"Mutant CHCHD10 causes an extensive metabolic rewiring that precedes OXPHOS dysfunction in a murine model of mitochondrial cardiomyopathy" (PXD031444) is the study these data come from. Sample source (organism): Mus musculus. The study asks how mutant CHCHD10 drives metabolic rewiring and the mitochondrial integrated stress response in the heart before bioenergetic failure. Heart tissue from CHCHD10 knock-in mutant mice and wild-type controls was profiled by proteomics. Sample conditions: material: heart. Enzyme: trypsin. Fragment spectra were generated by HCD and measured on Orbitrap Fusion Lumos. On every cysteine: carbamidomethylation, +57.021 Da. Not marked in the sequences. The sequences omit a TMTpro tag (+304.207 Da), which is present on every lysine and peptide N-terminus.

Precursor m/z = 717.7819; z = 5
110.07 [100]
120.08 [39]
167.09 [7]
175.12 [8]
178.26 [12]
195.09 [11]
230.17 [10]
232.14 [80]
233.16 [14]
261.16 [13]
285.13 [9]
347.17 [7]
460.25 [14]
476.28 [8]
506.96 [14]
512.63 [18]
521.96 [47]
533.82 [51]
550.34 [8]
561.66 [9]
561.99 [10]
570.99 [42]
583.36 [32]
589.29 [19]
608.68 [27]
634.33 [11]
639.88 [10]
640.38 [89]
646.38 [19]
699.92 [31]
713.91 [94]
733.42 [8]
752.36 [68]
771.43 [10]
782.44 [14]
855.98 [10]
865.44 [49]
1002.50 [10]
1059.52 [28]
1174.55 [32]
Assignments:
ion	m/z
y1+ +R	175.12
y2+ +G	232.14
y3+ +D	347.17
y4+ +L	460.25
y5+ +E	589.29
y6+ +Y	752.36
y7+ +L	865.44
y8+ +H	1002.50
y9+ +G	1059.52
y10+ +D	1174.55
b3+ +VDD	634.33
b4++ +K	533.82
b5++ +V	583.36
b6++ +N	640.38
b7++ +F	713.91
b8++ +H	782.44
b8+++	521.96
b9++ +F	855.98
b9+++	570.99
b10+++ +I	608.68
b11+++ +L	646.38
b13+++ +FN	733.42
b14+++ +N	771.43
internal GH-CO	167.09
internal GH	195.09
internal FI-CO	233.16
internal FI	261.16
internal FH	285.13
imm. H	110.07
imm. F	120.08
Proposed peptide: VDDKVNFHFILFNNVDGHLYELDGR 99%
Mods: only the fixed ones; Intensity explained: 88%; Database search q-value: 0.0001; Organism: Mus musculus; Measured neutral mass: 3583.873 Da